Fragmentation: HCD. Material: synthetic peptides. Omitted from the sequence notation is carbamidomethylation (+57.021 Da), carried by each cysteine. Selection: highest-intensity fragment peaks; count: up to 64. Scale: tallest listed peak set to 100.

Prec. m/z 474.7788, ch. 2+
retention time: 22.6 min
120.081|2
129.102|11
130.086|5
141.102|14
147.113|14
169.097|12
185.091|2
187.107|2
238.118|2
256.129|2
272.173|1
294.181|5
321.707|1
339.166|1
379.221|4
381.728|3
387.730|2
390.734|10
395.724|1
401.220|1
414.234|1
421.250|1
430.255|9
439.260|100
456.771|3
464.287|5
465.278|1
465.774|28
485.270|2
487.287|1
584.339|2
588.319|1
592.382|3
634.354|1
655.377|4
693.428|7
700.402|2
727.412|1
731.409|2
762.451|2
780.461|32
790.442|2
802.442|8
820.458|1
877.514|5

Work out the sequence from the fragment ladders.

The precursor is at m/z 474.7788, its charge is 2+, and its neutral mass is 947.543 Da.

In the y series, reading runs from the C-terminus and begins at water plus a proton (19.018):
y1 147.113: +128.095 = K
y2 294.181: +147.068 = F
y4 464.287: +170.106 = a mass that would fit A + V, or G + L/I
y5 592.382: +128.095 = K
y6 693.428: +101.046 = T
y7 780.461: +87.033 = S
y8 877.514: +97.053 = P
Difference between MH+ and the last y ion: 71.04 = A

b ions in order from the N-terminus, measured from a proton (1.007):
b2 169.097: +168.090 = a mass that would fit A + P
b3 256.129: +87.032 = S
b5 485.270: +229.141 = a mass that would fit K + T
b7 655.377: +170.107 = a mass that would fit A + V, or G + L/I
b8 802.442: +147.065 = F
The last b ion falls 128.10 short of MH+ minus water, which corresponds to K

So far the sequence reads APSTK(170.107 Da)FK, with masses in place of the unread parts.

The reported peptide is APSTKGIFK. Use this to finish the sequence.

170.107 = GI (calculated 170.106)
Peptide mass: 947.544 Da (calculated).

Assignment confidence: 99%
Ions assigned: 120.08: imm(F), 129.10: y1-H2O+, 130.09: y1-NH3+, 141.10: a2+, 147.11: y1+, 169.10: b2+, 185.09: internal-PS, 238.12: b3-H2O+, 256.13: b3+, 294.18: y2+, 339.17: b4-H2O+, 381.73: y7-H2O++, 390.73: y7++, 414.23: internal-PSTK, 430.26: y8-H2O++, 439.26: y8++, 464.29: y4+, 465.77: precursor-H2O++, 485.27: b5+, 584.34: internal-PSTKGI, 592.38: y5+, 655.38: b7+, 693.43: y6+, 762.45: y7-H2O+, 780.46: y7+, 802.44: b8+, 877.51: y8+